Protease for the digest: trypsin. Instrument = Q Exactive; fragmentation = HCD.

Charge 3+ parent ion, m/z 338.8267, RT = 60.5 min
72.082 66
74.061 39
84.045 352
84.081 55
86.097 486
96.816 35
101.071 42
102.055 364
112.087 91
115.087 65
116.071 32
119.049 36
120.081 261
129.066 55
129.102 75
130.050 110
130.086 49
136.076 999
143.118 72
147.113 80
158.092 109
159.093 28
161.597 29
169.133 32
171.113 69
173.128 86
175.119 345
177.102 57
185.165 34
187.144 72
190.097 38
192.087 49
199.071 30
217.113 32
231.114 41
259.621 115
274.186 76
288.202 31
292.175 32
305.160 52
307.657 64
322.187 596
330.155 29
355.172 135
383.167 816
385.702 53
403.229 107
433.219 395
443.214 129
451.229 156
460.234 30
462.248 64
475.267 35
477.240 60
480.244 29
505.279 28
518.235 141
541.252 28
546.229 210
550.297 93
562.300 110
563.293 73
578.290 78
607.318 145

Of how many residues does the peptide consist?
It contains 7 residues.

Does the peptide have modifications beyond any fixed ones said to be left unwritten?
None to report.

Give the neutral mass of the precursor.
In daltons, 1013.458, from (m/z − 1.00728) × 3.

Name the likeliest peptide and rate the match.
EDRYEFR
Assignment confidence: firm
Runners-up: n/a

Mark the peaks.
84.05: imm. E-H2O
102.06: a1
112.09: imm. R-NH3
120.08: imm. F
136.08: imm. Y
158.09: y1-NH3
161.60: y2++
175.12: y1
192.09: b3-H2O++
217.11: y3-H2O++
305.16: y2-NH3
322.19: y2
383.17: b3-H2O
385.70: y5++
433.22: y3-H2O
443.21: y6++
451.23: y3
546.23: b4-H2O

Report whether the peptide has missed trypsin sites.
1, after R3.

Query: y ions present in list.
y1, y2, y3, y5 and y6.

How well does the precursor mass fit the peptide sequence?
The m/z calculates to 338.8262, so the error is +1.6 ppm.

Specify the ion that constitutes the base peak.
m/z: 136.076 | Ion: imm. Y | Description: the immonium ion of tyrosine